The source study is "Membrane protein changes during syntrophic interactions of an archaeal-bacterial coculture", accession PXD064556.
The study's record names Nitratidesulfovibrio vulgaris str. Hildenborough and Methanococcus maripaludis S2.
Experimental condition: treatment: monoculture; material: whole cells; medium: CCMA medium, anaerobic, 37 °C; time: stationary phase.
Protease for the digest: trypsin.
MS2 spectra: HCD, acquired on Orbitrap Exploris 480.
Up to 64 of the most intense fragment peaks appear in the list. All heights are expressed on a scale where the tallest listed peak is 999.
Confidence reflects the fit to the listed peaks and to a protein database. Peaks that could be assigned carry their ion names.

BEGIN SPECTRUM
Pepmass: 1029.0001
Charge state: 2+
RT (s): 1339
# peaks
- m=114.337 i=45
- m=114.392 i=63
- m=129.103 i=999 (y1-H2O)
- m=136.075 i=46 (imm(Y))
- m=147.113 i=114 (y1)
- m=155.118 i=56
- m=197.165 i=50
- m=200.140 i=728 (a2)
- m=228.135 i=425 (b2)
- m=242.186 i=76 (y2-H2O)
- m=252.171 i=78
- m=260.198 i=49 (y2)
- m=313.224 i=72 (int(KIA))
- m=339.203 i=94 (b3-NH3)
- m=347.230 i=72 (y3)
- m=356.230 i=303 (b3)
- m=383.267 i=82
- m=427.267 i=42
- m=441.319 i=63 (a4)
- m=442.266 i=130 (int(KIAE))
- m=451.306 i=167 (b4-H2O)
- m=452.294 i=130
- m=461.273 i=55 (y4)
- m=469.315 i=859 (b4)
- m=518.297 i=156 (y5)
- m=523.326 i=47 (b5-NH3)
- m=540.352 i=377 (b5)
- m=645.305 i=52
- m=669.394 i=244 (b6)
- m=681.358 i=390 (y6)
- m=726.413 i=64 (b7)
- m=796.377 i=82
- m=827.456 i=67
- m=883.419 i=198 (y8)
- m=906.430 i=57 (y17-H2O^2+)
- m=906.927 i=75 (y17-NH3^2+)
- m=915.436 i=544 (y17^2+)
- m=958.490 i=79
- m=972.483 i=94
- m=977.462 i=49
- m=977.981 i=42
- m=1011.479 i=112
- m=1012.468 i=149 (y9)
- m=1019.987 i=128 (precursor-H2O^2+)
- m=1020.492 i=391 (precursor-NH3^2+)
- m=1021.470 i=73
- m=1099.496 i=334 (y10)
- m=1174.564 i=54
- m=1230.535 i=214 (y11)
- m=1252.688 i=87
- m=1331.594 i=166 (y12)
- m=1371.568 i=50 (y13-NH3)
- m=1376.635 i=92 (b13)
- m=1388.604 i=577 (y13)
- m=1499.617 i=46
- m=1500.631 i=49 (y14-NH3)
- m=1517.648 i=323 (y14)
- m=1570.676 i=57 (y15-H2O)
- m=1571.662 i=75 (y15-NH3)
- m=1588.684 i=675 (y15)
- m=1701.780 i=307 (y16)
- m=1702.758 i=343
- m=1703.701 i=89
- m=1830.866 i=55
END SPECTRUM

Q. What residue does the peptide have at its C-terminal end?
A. K (lysine).

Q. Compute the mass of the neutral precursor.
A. 2055.986 Da; that is (m/z − 1.00728) times 2.

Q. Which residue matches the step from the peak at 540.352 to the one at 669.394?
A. Gap of 129.042 observed, consistent with residue mass 129.043 for glutamate (E).

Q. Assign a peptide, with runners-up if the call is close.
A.
1) NIKIAEGTMSESDYGNSIK | 0.99

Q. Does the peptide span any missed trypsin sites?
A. Missed cleavages: 1; C-terminal to K3.

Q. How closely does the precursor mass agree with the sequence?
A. The error is +3.6 ppm relative to the theoretical m/z of 1028.9964.

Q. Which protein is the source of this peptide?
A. D-3-phosphoglycerate dehydrogenase (serA, Q6LWW6, Methanococcus maripaludis), residues 394 to 412.